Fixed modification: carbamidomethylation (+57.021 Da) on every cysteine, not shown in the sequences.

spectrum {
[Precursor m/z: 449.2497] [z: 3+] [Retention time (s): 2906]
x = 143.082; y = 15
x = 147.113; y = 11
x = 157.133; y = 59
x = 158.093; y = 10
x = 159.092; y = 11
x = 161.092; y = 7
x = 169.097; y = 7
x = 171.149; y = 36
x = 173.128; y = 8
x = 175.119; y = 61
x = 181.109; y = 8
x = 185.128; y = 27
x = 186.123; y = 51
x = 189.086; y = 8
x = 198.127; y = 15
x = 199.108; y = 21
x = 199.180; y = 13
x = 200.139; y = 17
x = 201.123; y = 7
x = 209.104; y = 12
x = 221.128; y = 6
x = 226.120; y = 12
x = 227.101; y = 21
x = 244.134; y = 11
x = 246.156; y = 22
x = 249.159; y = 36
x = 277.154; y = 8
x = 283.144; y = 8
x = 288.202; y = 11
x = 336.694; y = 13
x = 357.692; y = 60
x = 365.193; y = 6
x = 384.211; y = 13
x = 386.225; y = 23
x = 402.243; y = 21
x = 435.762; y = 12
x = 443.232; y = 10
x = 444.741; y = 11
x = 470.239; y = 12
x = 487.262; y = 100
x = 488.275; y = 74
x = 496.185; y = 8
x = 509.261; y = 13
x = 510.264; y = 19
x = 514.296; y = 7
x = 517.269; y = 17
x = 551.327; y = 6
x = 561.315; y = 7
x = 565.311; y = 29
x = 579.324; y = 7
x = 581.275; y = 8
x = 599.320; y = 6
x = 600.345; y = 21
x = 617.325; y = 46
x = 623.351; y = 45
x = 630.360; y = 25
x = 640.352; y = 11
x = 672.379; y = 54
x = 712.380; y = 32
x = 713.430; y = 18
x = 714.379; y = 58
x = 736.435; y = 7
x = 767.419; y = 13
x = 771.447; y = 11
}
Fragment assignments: {"158.09": "y1-NH3", "175.12": "y1", "181.11": "a2", "209.10": "b2", "288.20": "y2", "365.19": "b4", "384.21": "y6++", "402.24": "y3", "517.27": "y4", "551.33": "a6", "561.32": "b6-H2O", "579.32": "b6", "630.36": "y5", "767.42": "y6"}
Candidate sequences:
1) HAGVTLHIDNIR (confidence 99%)
Molecular formula: C58H96N20O17
Monoisotopic mass: 1344.7262 Da
Matched intensity: 16%
Backbone bonds with an ion: 8 of 11
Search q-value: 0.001
Taxon: Cupriavidus metallidurans
Cleavage: one end was not made by the enzyme

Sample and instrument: Taxonomy: Cupriavidus metallidurans CH34. Sample details: medium: Tris-buffered mineral salt medium with sodium gluconate. Proteolytic enzyme: trypsin. Spectra from Orbitrap Exploris 480, fragmentation method HCD.